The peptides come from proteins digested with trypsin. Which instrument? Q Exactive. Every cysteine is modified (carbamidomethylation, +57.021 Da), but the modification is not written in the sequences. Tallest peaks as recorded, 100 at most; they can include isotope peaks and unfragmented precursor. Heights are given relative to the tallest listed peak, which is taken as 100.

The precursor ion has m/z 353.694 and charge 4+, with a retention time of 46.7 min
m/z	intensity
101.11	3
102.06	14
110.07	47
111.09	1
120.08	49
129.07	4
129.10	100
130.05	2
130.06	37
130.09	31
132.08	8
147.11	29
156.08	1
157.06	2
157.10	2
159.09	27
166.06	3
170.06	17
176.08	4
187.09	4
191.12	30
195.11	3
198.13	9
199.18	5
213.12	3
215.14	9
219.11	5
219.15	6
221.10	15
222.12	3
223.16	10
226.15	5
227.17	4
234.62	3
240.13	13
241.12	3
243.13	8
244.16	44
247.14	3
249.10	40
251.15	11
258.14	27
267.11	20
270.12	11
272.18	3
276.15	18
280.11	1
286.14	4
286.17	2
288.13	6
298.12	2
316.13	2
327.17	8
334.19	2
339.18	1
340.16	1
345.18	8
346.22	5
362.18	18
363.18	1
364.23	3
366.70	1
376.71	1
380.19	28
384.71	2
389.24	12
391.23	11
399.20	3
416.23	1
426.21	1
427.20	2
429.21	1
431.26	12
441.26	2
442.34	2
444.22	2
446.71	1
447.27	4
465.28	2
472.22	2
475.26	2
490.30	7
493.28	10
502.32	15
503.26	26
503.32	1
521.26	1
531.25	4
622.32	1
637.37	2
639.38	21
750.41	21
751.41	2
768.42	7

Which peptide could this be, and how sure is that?
SKEWIEHLIEK
Estimated probability: 99%

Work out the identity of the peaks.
[(147.11, "y1"), (276.15, "y2"), (389.24, "y3"), (502.32, "y4"), (639.38, "y5"), (768.42, "y6"), (384.71, "y6++"), (441.26, "y7++"), (345.18, "b3"), (531.25, "b4"), (129.10, "y1-H2O"), (130.09, "y1-NH3"), (258.14, "y2-H2O"), (750.41, "y6-H2O"), (198.13, "b2-H2O"), (327.17, "b3-H2O"), (503.26, "b8-H2O++"), (362.18, "int IEH-H2O"), (364.23, "int HLI"), (380.19, "int IEH"), (429.21, "int EWI"), (444.22, "int KEW"), (493.28, "int IEHL"), (101.11, "immonium K"), (102.06, "immonium E"), (110.07, "immonium H"), (159.09, "immonium W"), (363.18, "int IEH-H2O 13C"), (503.32, "y4 13C"), (751.41, "y6-H2O 13C")]